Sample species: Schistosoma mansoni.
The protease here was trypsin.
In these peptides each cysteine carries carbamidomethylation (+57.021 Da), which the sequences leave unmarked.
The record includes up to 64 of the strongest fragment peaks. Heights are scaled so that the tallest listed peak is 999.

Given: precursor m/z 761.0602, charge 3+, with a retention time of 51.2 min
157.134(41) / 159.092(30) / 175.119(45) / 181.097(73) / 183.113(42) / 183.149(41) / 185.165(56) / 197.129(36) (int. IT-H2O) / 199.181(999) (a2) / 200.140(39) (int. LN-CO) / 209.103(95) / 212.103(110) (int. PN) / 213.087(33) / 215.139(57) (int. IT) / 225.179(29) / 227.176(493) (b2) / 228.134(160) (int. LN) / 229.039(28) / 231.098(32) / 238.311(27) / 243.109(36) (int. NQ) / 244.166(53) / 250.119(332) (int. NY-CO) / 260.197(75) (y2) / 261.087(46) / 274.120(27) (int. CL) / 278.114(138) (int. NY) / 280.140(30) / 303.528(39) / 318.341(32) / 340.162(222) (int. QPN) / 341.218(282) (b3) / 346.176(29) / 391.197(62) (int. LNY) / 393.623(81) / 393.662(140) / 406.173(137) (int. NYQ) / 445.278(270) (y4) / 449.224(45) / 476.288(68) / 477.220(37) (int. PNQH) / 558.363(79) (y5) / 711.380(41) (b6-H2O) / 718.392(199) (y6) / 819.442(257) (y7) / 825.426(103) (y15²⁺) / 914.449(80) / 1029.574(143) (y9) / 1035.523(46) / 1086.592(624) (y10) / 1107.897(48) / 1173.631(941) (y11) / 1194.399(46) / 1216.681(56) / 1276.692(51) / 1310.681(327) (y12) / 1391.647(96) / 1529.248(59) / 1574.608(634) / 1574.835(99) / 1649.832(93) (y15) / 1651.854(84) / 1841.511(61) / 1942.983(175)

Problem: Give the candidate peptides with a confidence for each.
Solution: LLNYQPNQHSGPITCLGQLK
Probability: 0.90

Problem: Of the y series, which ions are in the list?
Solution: y2, y4, y5, y6, y7, y9, y10, y11, y12 and y15.

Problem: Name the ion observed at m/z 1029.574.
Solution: The ion at m/z 1029.574 is y9, corresponding to the last 9 residues (PITCLGQLK), charge 1+.

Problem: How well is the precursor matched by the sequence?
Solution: Theory gives m/z 761.0634; the error is then -4.3 ppm.